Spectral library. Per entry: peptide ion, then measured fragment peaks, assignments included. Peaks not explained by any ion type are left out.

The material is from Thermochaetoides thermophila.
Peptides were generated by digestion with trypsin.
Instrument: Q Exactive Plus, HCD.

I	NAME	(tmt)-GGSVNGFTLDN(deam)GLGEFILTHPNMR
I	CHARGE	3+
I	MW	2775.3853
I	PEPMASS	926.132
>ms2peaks
517.2536  100% "y4"
868.4442  80% "y7"
701.3763  67% "b6"
848.4432  67% "b7"
755.3604  61% "y6"
949.4913  53% "b8"
1177.6010  42% "b10"
654.3129  42% "y5"
120.0804  42% "F immonium"
981.5256  41% "y8"
1314.6582  41% "y11"
1128.5991  41% "y9"
644.3549  35% "b5"
230.1695  31% "tag ion"
1062.5740  25% "b9"
931.4847  25% "b8-18"
820.4485  25% "a7"
530.3133  24% "b4"
1292.6238  19% "b11"
110.0711  16% "H immonium"
431.2432  15% "b3"
1349.6530  14% "b12"
1599.7856  13% "y14"
1257.6362  12% "y10"
742.8853  11% "y13^2"
1714.8124  11% "y15"
500.2276  10% "y4-17"
330.1650  10% "int. TLD"
921.4964  10% "a8"
187.1433  10% "int. TL-28"
175.1182  10% "y1"
352.1971  9% "int. LTH"
327.6595  9% "y5^2"
1044.5674  7% "b9-18"
502.3176  7% "a4"
215.1383  7% "int. TL"
657.8328  7% "y11^2"
187.0706  7% "int. GE"
1427.7378  6% "y12"
420.2007  6% "y3"
491.2669  6% "y8^2"
447.2226  5% "int. LGEF"
434.7263  5% "y7^2"
212.1021  5% "int. PN"
800.4029  5% "y14^2"
851.4139  5% "y7-17"
249.1229  5% "int. FT"
616.3592  5% "a5"
334.1387  5% "int. GEF"
300.1537  5% "int. LGE"
P(correct): 0.99

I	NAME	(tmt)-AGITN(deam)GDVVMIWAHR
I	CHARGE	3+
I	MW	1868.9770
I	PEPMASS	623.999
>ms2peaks
859.4341  100% "b7"
813.4174  69% "y6"
569.2930  51% "y4"
958.5026  42% "b8"
682.3770  40% "y5"
912.4855  33% "y7"
471.3115  25% "b3"
572.3593  23% "b4"
1057.5704  18% "b9"
687.3860  17% "b5"
383.2138  15% "y3"
175.1185  14% "y1"
288.0816  13% "int. N(deam)GD"
1188.6107  7% "b10"
389.1290  7% "int. TN(deam)GD"
159.0913  6% "W immonium"
744.4073  6% "b6"
104.0526  6% "M immonium"
312.1768  6% "y2"
930.5086  5% "a8"
295.1507  5% "y2-17"
358.2278  5% "b2"
230.1697  5% "tag ion"
443.3168  5% "a3"
110.0710  4% "H immonium"
796.3923  4% "y6-17"
1011.5522  3% "y8"
552.2653  3% "y4-17"
841.4227  3% "b7-18"
554.3475  3% "b4-18"
203.1210  3% "int. VM-28"
366.1867  3% "y3-17"
231.1155  2% "int. VM"
276.6362  2% "y4-17^2"
665.3527  2% "y5-17"
1029.5745  2% "a9"
301.2059  2% "b1"
341.6917  2% "y5^2"
285.1502  2% "y4^2"
407.2128  2% "y6^2"
1301.7024  2% "b11"
456.7492  2% "y7^2"
173.0555  2% "int. N(deam)G"
209.1029  2% "int. AH"
1126.5807  2% "y9"
217.0818  2% "int. TN(deam)"
158.0922  1% "y1-17"
199.1437  1% "int. VV"
P(correct): 0.99

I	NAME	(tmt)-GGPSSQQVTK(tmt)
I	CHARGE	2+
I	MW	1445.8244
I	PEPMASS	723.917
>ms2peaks
230.1695  100% "tag ion"
871.4440  60% "b7"
715.4062  51% "prec-17^2"
477.3200  51% "y2"
970.5147  46% "b8"
376.2758  44% "y1"
714.9111  38% "prec-18^2"
344.2116  32% "b2"
704.4489  29% "y4"
1103.6262  28% "y8"
1160.6414  28% "y9"
1071.5604  23% "b9"
743.3851  20% "b6"
528.2960  18% "b4"
576.3904  16% "y3"
919.5415  16% "y6"
287.1896  15% "b1"
615.3309  14% "b5"
1006.5719  11% "y7"
843.4514  11% "a7"
832.4987  10% "y5"
101.0703  4% "Q immonium"
P(correct): 0.99

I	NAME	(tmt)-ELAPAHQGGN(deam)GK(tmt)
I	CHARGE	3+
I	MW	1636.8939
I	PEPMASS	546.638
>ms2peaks
711.4228  100% "b5"
662.3660  81% "y5"
110.0711  58% "H immonium"
543.3332  43% "b3"
433.2961  34% "y2"
790.4248  27% "y6"
540.9630  23% "prec-17^3"
773.3993  21% "y6-17"
488.7733  19% "b7^2"
424.7441  18% "b6^2"
683.4281  17% "a5"
605.3449  15% "y4"
464.2448  12% "y7^2"
848.4822  12% "b6"
640.3868  10% "b4"
472.2957  9% "b2"
230.1698  9% "tag ion"
820.4869  7% "a6"
359.2120  6% "b1"
548.3236  6% "y3"
540.6332  5% "prec-18^3"
517.2836  5% "b8^2"
266.1241  5% "int. HQ"
376.2748  4% "y1"
603.3079  4% "b10^2"
548.2880  4% "y9^2"
927.4824  2% "y7"
444.3011  2% "a2"
515.3389  2% "a3"
539.7776  2% "y9-17^2"
998.5189  2% "y8"
331.2168  2% "a1"
395.7150  2% "y6^2"
594.7986  1% "b10-17^2"
434.2134  1% "int. PAHQ"
530.3145  1% "y3-18"
1095.5746  1% "y9"
583.8068  1% "y10^2"
508.7709  1% "b8-17^2"
P(correct): 0.99

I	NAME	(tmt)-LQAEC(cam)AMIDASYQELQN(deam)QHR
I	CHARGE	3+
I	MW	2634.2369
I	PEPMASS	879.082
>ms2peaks
902.4595  100% "b6"
1033.4988  74% "b7"
230.1694  52% "tag ion"
440.2346  49% "y3"
831.4205  31% "b5"
555.2625  31% "y4"
796.4043  28% "y6"
925.4469  28% "y7"
175.1181  28% "y1"
136.0752  24% "Y immonium"
671.3884  24% "b4"
110.0710  23% "H immonium"
1146.5770  20% "b8"
1216.5686  18% "y9"
542.3505  18% "b3"
683.3217  17% "y5"
104.0522  17% "M immonium"
1053.4995  17% "y8"
471.3123  16% "b2"
1303.5980  16% "y10"
1262.6124  15% "b9+i"
1489.6573  14% "y12"
343.2532  13% "b1"
1036.4874  13% "y8-17"
1261.6073  12% "b9"
133.0426  12% "C(cam) immonium"
1332.6508  11% "b10"
360.1570  9% "int. MID"
1419.6857  8% "b11"
312.1767  7% "y2"
P(correct): 0.98